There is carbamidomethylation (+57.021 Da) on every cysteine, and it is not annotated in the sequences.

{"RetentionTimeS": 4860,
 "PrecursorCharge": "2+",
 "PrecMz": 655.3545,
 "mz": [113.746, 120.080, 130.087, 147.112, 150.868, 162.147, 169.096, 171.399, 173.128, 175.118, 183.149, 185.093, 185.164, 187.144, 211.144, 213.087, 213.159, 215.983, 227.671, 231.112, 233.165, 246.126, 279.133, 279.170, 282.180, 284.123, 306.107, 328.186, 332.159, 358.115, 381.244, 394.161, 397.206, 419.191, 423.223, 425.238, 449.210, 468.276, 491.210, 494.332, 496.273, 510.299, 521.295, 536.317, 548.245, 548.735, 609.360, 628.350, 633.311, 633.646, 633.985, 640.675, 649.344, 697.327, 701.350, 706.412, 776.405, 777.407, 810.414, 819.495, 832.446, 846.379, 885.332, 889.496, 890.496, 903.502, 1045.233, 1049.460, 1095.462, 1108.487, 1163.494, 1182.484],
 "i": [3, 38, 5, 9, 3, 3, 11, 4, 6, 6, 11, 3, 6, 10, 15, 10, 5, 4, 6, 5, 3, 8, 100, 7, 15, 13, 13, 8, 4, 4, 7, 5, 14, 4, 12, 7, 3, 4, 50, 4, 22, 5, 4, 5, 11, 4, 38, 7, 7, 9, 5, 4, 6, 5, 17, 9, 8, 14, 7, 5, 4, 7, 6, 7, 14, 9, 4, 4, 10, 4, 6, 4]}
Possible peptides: {"VLDPAIPIPDPY": 0.99}
Modified residues: none
Monoisotopic mass: 1308.6966 Da
Intensity explained: 46%
Protein: Laminin subunit beta-2 (LAMB2, P55268)
Species: Homo sapiens
Peptide ends: one end was not made by the enzyme
Order not shown by the fragments: V1-L2, P11-Y12
Assigned peaks: 279.133 = y2, 394.161 = y3, 491.210 = y4, 701.350 = y6, 213.159 = b2, 328.186 = b3, 425.238 = b4, 496.273 = b5, 609.360 = b6, 706.412 = b7, 819.495 = b8, 185.164 = a2, 282.180 = PAI internal, 284.123 = DPA internal, 397.206 = LDPA internal, 423.223 = PIPD internal

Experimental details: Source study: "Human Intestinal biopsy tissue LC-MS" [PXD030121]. Sample origin: Homo sapiens. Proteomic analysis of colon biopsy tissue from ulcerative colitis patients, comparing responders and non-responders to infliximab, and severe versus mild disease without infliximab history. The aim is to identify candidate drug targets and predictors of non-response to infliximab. Recorded for this sample: material: colon biopsy tissue; clinical group: severe ulcerative colitis; treatment: none (no infliximab history). The peptides result from digestion with trypsin. The fragmentation method was HCD, and the measurements were made on Orbitrap Exploris 480.